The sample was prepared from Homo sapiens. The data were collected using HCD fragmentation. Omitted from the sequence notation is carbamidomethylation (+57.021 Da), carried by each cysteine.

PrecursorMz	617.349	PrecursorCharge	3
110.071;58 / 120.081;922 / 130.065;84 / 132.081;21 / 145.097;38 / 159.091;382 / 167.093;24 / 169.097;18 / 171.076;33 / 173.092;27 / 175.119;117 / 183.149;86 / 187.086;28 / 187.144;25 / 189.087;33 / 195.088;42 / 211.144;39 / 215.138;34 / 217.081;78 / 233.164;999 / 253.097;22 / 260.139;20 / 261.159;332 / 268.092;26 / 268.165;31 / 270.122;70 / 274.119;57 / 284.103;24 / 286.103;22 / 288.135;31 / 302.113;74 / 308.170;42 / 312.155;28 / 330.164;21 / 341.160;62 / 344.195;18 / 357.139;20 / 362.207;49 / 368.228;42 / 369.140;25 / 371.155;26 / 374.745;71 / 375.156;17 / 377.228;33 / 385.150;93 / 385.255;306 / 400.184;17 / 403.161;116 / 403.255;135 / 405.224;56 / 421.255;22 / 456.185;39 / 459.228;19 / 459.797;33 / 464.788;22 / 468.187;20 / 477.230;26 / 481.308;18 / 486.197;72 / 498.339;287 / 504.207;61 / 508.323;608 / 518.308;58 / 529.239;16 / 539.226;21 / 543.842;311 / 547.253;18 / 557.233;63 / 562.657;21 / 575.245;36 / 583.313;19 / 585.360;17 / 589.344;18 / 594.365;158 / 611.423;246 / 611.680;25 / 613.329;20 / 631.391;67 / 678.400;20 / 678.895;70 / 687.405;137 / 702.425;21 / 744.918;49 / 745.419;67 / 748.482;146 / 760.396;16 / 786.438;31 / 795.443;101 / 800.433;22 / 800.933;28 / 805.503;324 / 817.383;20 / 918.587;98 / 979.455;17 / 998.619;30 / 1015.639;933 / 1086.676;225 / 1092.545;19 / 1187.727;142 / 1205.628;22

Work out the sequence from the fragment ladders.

The precursor has m/z 617.349 and charge 3+, which gives a neutral mass of 1849.025 Da.

y-ion ladder, read starting at the C-terminus, from H2O plus a proton (19.018):
y1 175.119: +156.101 = R
y3 385.255: +210.136 = possibly L/I + P
y4 498.339: +113.084 = L/I
y5 611.423: +113.084 = L/I
y6 748.482: +137.059 = H
y7 805.503: +57.021 = G
y8 918.587: +113.084 = L/I
y9 1015.639: +97.052 = P
y10 1086.676: +71.037 = A
y11 1187.727: +101.051 = T
Subtracting the last y ion from MH+: 662.31 = a gap, left open

b ladder (N-terminus first), start = proton (1.007):
b2 261.159: +260.152 = possibly F + L/I
b3 362.207: +101.048 = T
b4 477.230: +115.023 = D

Joining the ladders at b 477.230 and y 1187.727: 186.08 = W

Partial sequence: <260.152>TDWTAPLGHLL<210.136>R. L = Leu or Ile.

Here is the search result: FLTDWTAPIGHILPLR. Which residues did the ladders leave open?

FL weighs 260.152, for the gap of 260.152.
PL weighs 210.137, for the gap of 210.136.
Peptide mass: 1849.025 Da (calculated).

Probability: 99%
Peak labels: 110.071 (imm H); 120.081 (imm F); 145.097 (internal TA-CO); 159.091 (imm W); 167.093 (internal GH-CO); 169.097 (internal AP); 173.092 (internal TA); 175.119 (y(1)+); 183.149 (internal PI-CO); 187.144 (internal LT-CO); 189.087 (internal TD-CO); 195.088 (internal GH); 211.144 (internal PI); 215.138 (internal LT); 217.081 (internal TD); 233.164 (a(2)+); 260.139 (internal WT-CO); 261.159 (b(2)+); 268.165 (internal PIG); 270.122 (internal WT-H2O); 274.119 (internal DW-CO); 288.135 (internal WT); 302.113 (internal DW); 308.170 (internal IGH); 312.155 (internal LTD-H2O); 330.164 (internal LTD); 344.195 (b(3)-H2O+); 362.207 (b(3)+); 368.228 (y(3)-NH3+); 374.745 (y(6)++); 385.150 (internal TDW-H2O); 385.255 (y(3)+); 403.161 (internal TDW); 403.255 (y(7)++); 405.224 (internal PIGH); 421.255 (internal IGHI); 459.228 (b(4)-H2O+); 459.797 (y(8)++); 477.230 (b(4)+); 481.308 (y(4)-NH3+); 498.339 (y(4)+); 504.207 (internal TDWT); 508.323 (y(9)++); 518.308 (internal PIGHI); 543.842 (y(10)++); 585.360 (y(11)-H2O++); 594.365 (y(11)++); 611.423 (y(5)+); 631.391 (internal PIGHIL); 678.400 (y(12)-H2O++); 678.895 (y(12)-NH3++); 687.405 (y(12)++); 744.918 (y(13)++); 745.419 (y(13)++ 13C); 748.482 (y(6)+); 786.438 (y(14)-H2O++); 795.443 (y(14)++); 805.503 (y(7)+); 817.383 (b(7)-H2O+); 918.587 (y(8)+); 998.619 (y(9)-NH3+); 1015.639 (y(9)+); 1086.676 (y(10)+); 1187.727 (y(11)+)